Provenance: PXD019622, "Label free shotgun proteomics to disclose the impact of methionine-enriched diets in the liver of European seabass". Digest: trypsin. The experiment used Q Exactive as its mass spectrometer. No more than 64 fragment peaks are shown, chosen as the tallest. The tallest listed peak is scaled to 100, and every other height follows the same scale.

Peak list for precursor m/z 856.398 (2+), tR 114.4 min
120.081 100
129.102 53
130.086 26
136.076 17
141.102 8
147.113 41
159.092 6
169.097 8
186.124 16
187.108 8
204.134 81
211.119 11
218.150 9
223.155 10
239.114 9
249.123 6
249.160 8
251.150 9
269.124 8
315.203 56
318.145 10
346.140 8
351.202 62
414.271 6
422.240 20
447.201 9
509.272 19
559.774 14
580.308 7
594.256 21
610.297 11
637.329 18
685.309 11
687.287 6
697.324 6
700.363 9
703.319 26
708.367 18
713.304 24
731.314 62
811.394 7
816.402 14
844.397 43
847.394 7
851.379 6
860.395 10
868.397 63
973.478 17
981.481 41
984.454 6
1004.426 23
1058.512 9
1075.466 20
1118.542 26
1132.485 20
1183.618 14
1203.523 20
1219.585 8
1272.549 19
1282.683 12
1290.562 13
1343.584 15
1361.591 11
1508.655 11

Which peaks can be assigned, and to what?
Imm-F at 120.08; y1-H2O at 129.10; y1-NH3 at 130.09; y1 at 147.11; y2-H2O at 186.12; y2-NH3 at 187.11; y2 at 204.13; int. TH-CO at 211.12; int. HI-CO at 223.16; int. TH at 239.11; int. FT at 249.12; int. HI at 251.15; a3 at 318.15; b3 at 346.14; y3 at 351.20; y4 at 422.24; y5 at 509.27; y11^2 at 559.77; y6 at 580.31; b5 at 594.26; y12^2 at 610.30; y7 at 637.33; a6 at 703.32; y8 at 708.37; b6-H2O at 713.30; b6 at 731.31; a7 at 816.40; b7 at 844.40; precursor-H2O^2 at 847.39; y9 at 868.40; y10 at 981.48; b8 at 1004.43; b9 at 1075.47; y11 at 1118.54; b10 at 1132.49; b11 at 1203.52; y12 at 1219.59; b12-H2O at 1272.55; b12 at 1290.56; b13-H2O at 1343.58; b13 at 1361.59; b14 at 1508.66

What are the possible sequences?
(pyro)-QFSFTHIC(cam)AGASAFGK
Confidence: 0.99
Competing matches: -

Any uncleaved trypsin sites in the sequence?
None were missed.

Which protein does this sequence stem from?
Electron transfer flavoprotein subunit alpha (etfa, A0A8C4FC33), residues 103 to 118.